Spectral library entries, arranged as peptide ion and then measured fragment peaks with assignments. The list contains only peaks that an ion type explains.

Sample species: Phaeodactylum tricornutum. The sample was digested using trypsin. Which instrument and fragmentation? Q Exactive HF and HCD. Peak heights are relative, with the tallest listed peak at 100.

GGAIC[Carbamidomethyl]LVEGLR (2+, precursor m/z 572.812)
<pre>
158.0925(14) [a3]
175.1187(91) [y1]
186.0873(32) [b3]
271.1750(12) [y2-17]
299.1731(9) [b4]
345.2233(30) [y3]
373.1900(9) [internal C[Carbamidomethyl]LV]
474.2663(31) [y4]
686.4187(44) [y6]
846.4472(100) [y7]
</pre>
How sure: 99%

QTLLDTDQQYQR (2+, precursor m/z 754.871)
<pre>
101.0711(59) [a1]
136.0752(29) [immonium Y]
175.1185(71) [y1]
201.1232(15) [internal LD-28]
212.1027(53) [b2-18]
213.0861(24) [b2-17]
229.1171(16) [internal LD]
230.1128(58) [b2]
303.1746(14) [y2]
315.2025(17) [a3]
325.1874(54) [b3-18]
343.2001(14) [b3]
466.2404(21) [y3]
594.2988(18) [y4]
722.3554(72) [y5]
746.3578(16) [parent-17^2]
837.3725(18) [y6]
938.4282(65) [y7]
1053.4504(100) [y8]
1166.5397(76) [y9]
1279.6189(24) [y10]
</pre>
How sure: 99%

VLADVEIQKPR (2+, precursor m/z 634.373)
<pre>
101.0712(16) [immonium Q]
102.0552(14) [immonium E]
159.0760(14) [internal AD-28]
175.1187(35) [y1]
185.1646(100) [a2]
187.0711(5) [internal AD]
187.1076(21) [internal DV-28]
201.1227(13) [internal VE-28]
213.1596(66) [b2]
215.1025(6) [internal DV]
229.1187(6) [internal VE]
242.1495(6) [internal IQ]
255.1451(5) [y2-17]
272.1713(38) [y2]
300.1536(21) [internal LAD]
399.2220(18) [b4]
400.2687(6) [y3]
415.1793(13) [internal ADVE]
435.2617(7) [y7^2]
492.7812(6) [y8^2]
528.3305(31) [y4]
641.4088(37) [y5]
770.4510(58) [y6]
869.5212(44) [y7]
984.5472(43) [y8]
1055.5845(93) [y9]
</pre>
How sure: 99%